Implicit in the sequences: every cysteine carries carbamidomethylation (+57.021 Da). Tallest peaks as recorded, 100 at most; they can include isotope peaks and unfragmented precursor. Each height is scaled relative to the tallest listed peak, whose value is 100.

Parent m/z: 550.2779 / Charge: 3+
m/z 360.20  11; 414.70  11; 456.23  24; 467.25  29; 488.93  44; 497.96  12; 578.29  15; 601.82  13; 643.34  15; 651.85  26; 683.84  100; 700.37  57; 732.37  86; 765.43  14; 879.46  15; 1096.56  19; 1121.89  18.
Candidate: NAPPDFQNTKLM(ox)TR
Match probability: 0.90
Modified residues: oxidation on M12 | Elemental formula: C70H113N21O23S | Precursor error: +4.8 ppm | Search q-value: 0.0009 | Neutral mass: 1647.812 Da
Fragment matches:
m/z 765.43: y6
m/z 879.46: y7
m/z 683.84: y11++
m/z 456.23: y11+++
m/z 732.37: y12++
m/z 651.85: y11-CH4SO++
m/z 700.37: y12-CH4SO++

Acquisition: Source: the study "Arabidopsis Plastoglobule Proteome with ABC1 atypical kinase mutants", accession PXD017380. The sample originates from Arabidopsis thaliana. Experimental condition: strain: Col-0; time: 2.5 weeks growth; medium: soil, 16 hour photoperiod. The digestion used trypsin. Spectra from Q Exactive.